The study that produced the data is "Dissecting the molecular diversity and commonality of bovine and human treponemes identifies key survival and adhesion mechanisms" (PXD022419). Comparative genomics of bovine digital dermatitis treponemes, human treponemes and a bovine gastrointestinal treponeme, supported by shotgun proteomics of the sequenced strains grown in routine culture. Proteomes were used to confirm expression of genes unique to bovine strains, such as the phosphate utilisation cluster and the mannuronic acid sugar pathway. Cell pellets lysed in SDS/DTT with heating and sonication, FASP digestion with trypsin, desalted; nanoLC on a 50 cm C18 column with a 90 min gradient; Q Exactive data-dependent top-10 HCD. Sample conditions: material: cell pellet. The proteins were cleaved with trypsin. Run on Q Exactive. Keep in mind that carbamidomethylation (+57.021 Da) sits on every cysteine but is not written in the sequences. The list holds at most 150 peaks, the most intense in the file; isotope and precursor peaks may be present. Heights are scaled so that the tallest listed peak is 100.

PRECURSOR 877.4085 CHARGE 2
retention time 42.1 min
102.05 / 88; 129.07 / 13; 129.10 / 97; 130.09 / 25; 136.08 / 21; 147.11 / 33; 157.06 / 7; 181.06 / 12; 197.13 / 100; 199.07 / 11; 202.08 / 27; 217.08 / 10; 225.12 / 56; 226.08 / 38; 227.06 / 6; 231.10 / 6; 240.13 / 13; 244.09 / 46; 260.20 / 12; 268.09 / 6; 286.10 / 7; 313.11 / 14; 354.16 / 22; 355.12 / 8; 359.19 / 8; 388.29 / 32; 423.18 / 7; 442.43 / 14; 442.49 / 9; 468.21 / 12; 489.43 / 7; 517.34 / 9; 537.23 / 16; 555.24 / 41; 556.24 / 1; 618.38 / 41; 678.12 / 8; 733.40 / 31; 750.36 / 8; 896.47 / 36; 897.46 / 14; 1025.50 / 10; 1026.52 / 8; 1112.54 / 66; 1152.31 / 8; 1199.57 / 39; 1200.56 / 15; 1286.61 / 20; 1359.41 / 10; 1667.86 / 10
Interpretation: (-17.03)-QIENSSSEYDTEKLK
Confidence: almost certain, 99%
Molecular formula: C74H116N18O31
Precursor error: -1.7 ppm
Bonds covered: 13 of 14
Source protein: Chaperonin GroEL (groEL, A0AA87TFM2)
Measured neutral mass: 1752.802 Da
Stretches of unproven order: Q1-I2
Fragment matches: 102.05 -> imm(E), 129.10 -> y1-18, 130.09 -> y1-17, 136.08 -> imm(Y), 147.11 -> y1, 197.13 -> a2, 199.07 -> SE-18 internal, 202.08 -> NS internal, 217.08 -> SE internal, 225.12 -> b2, 226.08 -> EN-18 internal, 231.10 -> TE internal, 244.09 -> EN internal, 260.20 -> y2, 354.16 -> b3, 359.19 -> TEK internal, 388.29 -> y3, 468.21 -> b4, 517.34 -> y4, 537.23 -> b5-18, 555.24 -> b5, 556.24 -> b5 iso1, 618.38 -> y5, 733.40 -> y6, 896.47 -> y7, 1025.50 -> y8, 1112.54 -> y9, 1199.57 -> y10, 1286.61 -> y11